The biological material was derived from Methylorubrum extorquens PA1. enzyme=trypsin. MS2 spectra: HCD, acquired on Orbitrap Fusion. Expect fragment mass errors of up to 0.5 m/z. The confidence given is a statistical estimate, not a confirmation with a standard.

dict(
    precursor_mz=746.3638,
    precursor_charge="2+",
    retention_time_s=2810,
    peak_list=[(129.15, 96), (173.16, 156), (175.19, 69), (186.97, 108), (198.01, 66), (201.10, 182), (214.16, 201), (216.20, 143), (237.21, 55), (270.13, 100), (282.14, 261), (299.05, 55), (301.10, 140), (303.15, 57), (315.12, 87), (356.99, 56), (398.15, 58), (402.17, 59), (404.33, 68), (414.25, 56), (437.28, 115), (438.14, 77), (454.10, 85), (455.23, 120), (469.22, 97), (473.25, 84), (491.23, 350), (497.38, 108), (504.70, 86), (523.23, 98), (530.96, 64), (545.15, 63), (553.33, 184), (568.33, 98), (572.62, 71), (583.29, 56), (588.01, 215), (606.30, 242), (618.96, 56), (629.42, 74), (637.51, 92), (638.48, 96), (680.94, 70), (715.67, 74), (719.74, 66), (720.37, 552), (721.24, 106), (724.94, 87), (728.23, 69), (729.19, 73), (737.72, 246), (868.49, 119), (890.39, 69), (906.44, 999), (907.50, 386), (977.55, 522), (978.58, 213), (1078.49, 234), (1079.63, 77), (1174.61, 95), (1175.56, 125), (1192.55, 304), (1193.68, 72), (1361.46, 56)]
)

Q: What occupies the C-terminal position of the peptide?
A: R, arginine.

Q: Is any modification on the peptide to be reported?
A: Modifications to report: none.

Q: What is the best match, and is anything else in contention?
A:
1. LSVNTAWNDSTQR 0.99

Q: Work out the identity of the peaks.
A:
  175.19 y1+
  303.15 y2+
  404.33 y3+
  491.23 y4+
  606.30 y5+
  720.37 y6+
  906.44 y7+
  977.55 y8+
  1078.49 y9+
  1192.55 y10+
  201.10 b2+
  414.25 b4+
  473.25 y4-H2O+
  1174.61 y10-H2O+
  1175.56 y10-NH3+
  588.01 y10-H2O++
  637.51 y11-H2O++
  680.94 y12-H2O++
  282.14 b3-H2O+
  497.38 b5-H2O+
  568.33 b6-H2O+
  868.49 b8-H2O+
  173.16 a2+
  721.24 y6+ 13C
  907.50 y7+ 13C
  978.58 y8+ 13C
  1079.63 y9+ 13C
  1193.68 y10+ 13C

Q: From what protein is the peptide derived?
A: Putrescine-binding periplasmic protein (KEC54_22605, A0AAX3WF48), residues 341 to 353 (not unique: other genes encoding it, 1).

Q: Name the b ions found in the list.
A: b2 and b4.